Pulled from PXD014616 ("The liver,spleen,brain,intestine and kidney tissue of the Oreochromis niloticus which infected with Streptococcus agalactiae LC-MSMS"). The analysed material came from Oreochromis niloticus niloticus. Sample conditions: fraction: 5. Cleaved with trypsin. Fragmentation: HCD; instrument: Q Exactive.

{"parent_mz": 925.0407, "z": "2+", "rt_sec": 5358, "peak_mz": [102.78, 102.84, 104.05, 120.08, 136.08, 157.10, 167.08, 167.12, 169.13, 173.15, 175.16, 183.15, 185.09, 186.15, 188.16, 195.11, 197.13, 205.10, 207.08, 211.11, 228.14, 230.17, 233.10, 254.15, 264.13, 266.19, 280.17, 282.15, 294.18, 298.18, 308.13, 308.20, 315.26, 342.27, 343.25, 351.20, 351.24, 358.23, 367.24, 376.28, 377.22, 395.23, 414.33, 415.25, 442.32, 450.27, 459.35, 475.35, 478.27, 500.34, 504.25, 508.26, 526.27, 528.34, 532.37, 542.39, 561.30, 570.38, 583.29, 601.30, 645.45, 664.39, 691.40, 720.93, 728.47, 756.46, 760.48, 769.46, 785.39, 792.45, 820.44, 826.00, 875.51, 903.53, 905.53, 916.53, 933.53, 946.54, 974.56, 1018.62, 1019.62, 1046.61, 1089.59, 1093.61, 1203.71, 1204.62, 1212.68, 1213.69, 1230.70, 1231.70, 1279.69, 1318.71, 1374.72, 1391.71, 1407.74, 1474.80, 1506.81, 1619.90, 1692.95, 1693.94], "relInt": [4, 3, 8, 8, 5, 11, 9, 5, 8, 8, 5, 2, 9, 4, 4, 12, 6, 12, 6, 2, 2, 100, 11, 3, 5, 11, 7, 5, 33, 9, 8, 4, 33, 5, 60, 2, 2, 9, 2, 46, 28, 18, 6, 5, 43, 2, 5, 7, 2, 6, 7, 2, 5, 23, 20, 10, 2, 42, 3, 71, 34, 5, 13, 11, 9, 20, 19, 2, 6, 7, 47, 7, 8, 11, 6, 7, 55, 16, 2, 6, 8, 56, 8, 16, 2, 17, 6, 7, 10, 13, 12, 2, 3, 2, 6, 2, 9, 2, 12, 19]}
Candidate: [+229.1629]-IVQWFADDLGVK[+229.1629] 99%
Modifications: a TMT 6/10/11-plex tag on the N-terminus and a TMT 6/10/11-plex tag on K12; Calculated mass: 1848.0551 Da; Matched intensity: 43%; Bond coverage: 11 of 11; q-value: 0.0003; Protein match: Amine oxidase (LOC100703315, I3KDE9); Organism: Oreochromis niloticus
Assigned peaks: 230.17 (whole tag), 343.25 (b1), 376.28 (y1), 442.32 (b2), 570.38 (b3), 645.45 (y4), 315.26 (a1), 532.37 (y3), 756.46 (b4), 760.48 (y5), 1204.62 (b8), 946.54 (y7), 1093.61 (y8), 1279.69 (y9), 903.53 (b5), 542.39 (a3), 728.47 (a4), 1506.81 (y11), 120.08 (Imm-F), 1089.59 (b7), 475.35 (y2), 916.53 (prec-17(2+)), 1407.74 (y10), 414.33 (a2), 1374.72 (b10), 974.56 (b6)